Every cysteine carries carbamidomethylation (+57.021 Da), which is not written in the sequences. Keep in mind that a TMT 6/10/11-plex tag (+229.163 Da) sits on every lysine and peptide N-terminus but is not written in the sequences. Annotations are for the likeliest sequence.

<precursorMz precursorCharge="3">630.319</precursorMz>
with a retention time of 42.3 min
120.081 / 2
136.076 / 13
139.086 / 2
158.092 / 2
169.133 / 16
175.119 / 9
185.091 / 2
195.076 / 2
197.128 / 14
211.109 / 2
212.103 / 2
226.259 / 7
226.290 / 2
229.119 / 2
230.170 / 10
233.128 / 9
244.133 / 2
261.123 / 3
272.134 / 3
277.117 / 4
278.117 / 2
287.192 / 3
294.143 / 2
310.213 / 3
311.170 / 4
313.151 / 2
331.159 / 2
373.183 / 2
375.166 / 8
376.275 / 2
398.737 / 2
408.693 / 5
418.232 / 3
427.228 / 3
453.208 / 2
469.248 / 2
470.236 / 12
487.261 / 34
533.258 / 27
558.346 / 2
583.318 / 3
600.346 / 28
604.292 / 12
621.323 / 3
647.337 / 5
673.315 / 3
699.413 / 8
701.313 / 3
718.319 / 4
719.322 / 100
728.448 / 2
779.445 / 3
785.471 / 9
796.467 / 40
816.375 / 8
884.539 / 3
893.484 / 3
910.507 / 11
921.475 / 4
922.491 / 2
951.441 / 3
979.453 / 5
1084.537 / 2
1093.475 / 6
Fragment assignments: 175.119 is y1+ +R, 487.261 is y4+ +PTN, 244.133 is y4++, 600.346 is y5+ +L, 699.413 is y6+ +V, 796.467 is y7+ +P, 398.737 is y7++, 910.507 is y8+ +N, 287.192 is b1+ +G, 418.232 is b2+ +M, 533.258 is b3+ +D, 604.292 is b4+ +A, 719.322 is b5+ +D, 816.375 is b6+ +P, 1093.475 is b8+ +YN, 158.092 is y1-NH3+, 272.134 is y2-NH3+, 373.183 is y3-NH3+, 469.248 is y4-H2O+, 470.236 is y4-NH3+, 583.318 is y5-NH3+, 779.445 is y7-NH3+, 893.484 is y8-NH3+, 701.313 is b5-H2O+, 169.133 is internal-PV-CO, 197.128 is internal-PV, 212.103 is internal-NP, 233.128 is internal-PY-CO, 261.123 is internal-PY, 310.213 is internal-PVL, 311.170 is internal-NPV, 313.151 is internal-PTN, 375.166 is internal-PYN, 136.076 is imm(Y), 230.170 is cleaved tag
Candidate: GMDADPYNPVLPTNR [0.99]
Modified residues: only the fixed ones
Chemical formula: C79[13C]4H130N21[15N]O26S
Monoisotopic mass: 1887.9352 Da
Cleavages seen: 12 of 14
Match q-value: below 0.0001
Source protein: RNA polymerase II-associated protein 3 (RPAP3, Q9H6T3)
Position in protein: 159-173
Observed mass: 1887.935 Da

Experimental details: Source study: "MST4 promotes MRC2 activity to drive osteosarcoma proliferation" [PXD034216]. The specimen is from Homo sapiens. Conditions of this sample: strain: SaOS-2; material: osteosarcoma cells; tmt mix: MST4 overexpression and empty vector control, three replicates each. The protein sample was treated with trypsin for digestion. Fragmentation by HCD; spectra measured on Orbitrap Fusion.